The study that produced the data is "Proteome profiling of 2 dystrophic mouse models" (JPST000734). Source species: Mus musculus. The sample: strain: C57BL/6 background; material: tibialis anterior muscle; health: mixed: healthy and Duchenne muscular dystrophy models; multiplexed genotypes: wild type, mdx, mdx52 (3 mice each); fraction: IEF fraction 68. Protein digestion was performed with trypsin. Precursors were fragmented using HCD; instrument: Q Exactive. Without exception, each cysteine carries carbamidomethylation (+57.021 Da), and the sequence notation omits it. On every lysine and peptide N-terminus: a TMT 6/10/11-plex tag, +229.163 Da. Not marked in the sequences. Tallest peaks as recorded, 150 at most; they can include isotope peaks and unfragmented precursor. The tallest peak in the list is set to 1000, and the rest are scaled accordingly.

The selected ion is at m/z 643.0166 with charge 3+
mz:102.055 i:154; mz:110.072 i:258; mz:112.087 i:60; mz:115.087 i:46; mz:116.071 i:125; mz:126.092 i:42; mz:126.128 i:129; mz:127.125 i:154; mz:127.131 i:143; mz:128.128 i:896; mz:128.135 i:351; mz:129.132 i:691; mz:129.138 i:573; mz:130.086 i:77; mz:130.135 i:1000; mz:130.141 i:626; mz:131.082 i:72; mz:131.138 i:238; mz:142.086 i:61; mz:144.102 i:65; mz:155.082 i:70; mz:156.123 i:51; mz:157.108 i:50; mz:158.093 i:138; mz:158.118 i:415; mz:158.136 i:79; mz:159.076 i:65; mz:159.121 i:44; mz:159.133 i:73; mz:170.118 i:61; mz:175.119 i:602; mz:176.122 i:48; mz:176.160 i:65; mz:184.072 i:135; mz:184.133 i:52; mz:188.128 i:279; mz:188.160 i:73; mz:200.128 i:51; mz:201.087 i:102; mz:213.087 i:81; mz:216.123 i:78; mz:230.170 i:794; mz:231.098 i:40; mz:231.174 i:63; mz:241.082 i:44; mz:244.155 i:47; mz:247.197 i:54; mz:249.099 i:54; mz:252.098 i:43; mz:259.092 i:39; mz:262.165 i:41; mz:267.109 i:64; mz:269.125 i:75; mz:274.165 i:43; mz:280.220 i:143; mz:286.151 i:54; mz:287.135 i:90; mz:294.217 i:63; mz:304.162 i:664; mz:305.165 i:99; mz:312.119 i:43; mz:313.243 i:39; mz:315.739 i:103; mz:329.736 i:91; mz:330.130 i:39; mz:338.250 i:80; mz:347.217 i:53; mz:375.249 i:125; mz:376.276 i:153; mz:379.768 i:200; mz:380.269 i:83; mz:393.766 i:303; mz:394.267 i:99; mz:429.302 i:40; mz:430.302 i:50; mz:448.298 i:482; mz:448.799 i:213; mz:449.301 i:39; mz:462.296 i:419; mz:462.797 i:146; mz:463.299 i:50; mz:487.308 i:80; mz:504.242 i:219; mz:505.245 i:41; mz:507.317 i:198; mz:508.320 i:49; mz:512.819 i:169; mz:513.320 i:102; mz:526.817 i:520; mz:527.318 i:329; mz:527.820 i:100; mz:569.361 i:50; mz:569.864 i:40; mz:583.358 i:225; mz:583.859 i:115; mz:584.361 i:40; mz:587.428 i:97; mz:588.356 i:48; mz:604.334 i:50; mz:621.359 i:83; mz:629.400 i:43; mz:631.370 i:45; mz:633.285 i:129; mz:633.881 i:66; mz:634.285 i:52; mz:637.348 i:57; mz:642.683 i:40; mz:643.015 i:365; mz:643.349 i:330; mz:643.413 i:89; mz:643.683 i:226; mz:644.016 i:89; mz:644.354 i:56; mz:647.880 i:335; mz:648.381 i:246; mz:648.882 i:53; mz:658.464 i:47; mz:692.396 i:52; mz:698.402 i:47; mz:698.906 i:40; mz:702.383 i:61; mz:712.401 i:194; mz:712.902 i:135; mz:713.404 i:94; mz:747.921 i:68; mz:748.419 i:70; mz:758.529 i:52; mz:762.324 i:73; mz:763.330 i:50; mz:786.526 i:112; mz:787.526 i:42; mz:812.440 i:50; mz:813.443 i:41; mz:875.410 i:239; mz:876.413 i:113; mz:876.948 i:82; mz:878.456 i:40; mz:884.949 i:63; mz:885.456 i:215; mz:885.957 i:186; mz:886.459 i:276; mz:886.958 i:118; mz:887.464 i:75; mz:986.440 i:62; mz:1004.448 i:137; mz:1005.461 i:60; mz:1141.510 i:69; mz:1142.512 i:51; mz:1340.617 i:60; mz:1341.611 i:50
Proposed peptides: {"KAQHELEEAEER": 0.99}
PTMs: only the fixed ones
Formula: C76[13C]8H137N21[15N]2O28
Precursor mass error: +3.5 ppm
Matched intensity: 68%
Backbone bonds with an ion: 11 of 11
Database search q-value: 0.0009
Order taken from the database: none
Marked peaks:
102.055  Imm-E
110.072  Imm-H
112.087  Imm-R-NH3
126.128  reporter
127.125  reporter
127.131  reporter
128.128  reporter
128.135  reporter
129.132  reporter
129.138  reporter
130.135  reporter
130.141  reporter
131.138  reporter
157.108  y1-H2O
158.093  y1-NH3
175.119  y1
176.122  y1 isotope
201.087  internal-EA
230.170  tag ion
231.098  internal-EE-CO
231.174  tag ion isotope
241.082  internal-EE-H2O
249.099  internal-HE-H2O
259.092  internal-EE
267.109  internal-HE
286.151  y2-H2O
287.135  y2-NH3
294.217  b1 2+
304.162  y2
305.165  y2 isotope
312.119  internal-EEA-H2O
329.736  b2 2+
330.130  internal-EEA
393.766  b3 2+
394.267  b3 2+ isotope
462.296  b4 2+
462.797  b4 2+ isotope
463.299  b4 2+ 2nd isotope
504.242  y4
505.245  y4 isotope
526.817  b5 2+
527.318  b5 2+ isotope
527.820  b5 2+ 2nd isotope
583.358  b6 2+
583.859  b6 2+ isotope
584.361  b6 2+ 2nd isotope
587.428  b1
633.285  y5
634.285  y5 isotope
643.015  precursor 3+
643.349  precursor 3+ isotope
643.683  precursor 3+ 2nd isotope
644.016  precursor 3+ 3rd isotope
647.880  b7 2+
648.381  b7 2+ isotope
648.882  b7 2+ 2nd isotope
658.464  b2
712.401  b8 2+
712.902  b8 2+ isotope
713.404  b8 2+ 2nd isotope
747.921  b9 2+
748.419  b9 2+ isotope
758.529  a3
762.324  y6
763.330  y6 isotope
786.526  b3
787.526  b3 isotope
812.440  b10 2+
875.410  y7
876.413  y7 isotope
986.440  y8-H2O
1004.448  y8
1141.510  y9
1142.512  y9 isotope
1340.617  y11
1341.611  y11 isotope